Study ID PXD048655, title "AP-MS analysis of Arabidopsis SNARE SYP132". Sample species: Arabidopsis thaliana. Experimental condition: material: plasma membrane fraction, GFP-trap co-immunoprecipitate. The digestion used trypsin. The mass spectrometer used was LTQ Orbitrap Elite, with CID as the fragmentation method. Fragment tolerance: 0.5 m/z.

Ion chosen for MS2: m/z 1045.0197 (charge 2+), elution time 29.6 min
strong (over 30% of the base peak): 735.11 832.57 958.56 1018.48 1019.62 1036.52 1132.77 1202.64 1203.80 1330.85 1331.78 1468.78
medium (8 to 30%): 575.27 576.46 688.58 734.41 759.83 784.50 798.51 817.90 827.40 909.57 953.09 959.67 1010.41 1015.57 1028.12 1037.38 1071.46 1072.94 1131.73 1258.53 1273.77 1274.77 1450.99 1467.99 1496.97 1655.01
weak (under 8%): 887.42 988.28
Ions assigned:
575.27: y5
832.57: y7 +KE
1018.48: y9 +GE
1131.73: y10 +L
1202.64: y11 +A
1273.77: y12 +A
1330.85: y13 +G
1467.99: y14 +H
734.41: y14(2+)
827.40: y16(2+) +SV
887.42: b9
958.56: b10 +A
1071.46: b11 +L
798.51: b8-H2O
1496.97: b15-H2O
959.67: b10 iso1
1203.80: y11 iso1
Plausible peptides: {"ANSYSVHGAALGEKEVEATR": "90%"}
Modifications: none
Molecular formula: C88H141N27O32
Error: +0.6 ppm
Explained intensity: 42%
Bond coverage: 9 of 19
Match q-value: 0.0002
Neutral mass: 2088.025 Da
Order not shown by the fragments: A1-Y4, S5-V6, G12-E13, K14-E15, V16-R20